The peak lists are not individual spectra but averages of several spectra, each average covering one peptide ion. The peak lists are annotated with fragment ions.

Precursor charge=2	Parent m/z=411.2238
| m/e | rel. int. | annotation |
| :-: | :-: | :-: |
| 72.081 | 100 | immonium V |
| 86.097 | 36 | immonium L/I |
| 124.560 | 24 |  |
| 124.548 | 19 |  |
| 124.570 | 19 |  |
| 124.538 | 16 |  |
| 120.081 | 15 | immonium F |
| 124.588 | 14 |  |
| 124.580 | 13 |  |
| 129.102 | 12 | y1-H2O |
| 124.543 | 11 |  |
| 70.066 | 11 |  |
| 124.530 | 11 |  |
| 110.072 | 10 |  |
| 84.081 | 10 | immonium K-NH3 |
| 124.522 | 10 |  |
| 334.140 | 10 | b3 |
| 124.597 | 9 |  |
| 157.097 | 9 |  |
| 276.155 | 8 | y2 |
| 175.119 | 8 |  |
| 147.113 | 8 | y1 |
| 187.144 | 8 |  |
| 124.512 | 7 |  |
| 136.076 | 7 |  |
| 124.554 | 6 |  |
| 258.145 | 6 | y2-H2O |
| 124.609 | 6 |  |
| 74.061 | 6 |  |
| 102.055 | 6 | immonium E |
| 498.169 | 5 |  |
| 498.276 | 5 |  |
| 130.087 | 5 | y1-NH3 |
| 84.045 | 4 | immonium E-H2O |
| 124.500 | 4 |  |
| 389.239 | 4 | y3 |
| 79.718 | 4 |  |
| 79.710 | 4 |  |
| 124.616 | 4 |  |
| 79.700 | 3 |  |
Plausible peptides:
  FADVLEK [uncertain, 55%]
  VGEFIEK [outside chance, 20%]
The fragments do not clearly separate these candidates.

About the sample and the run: The analysed material came from Escherichia coli. Fragmented using HCD.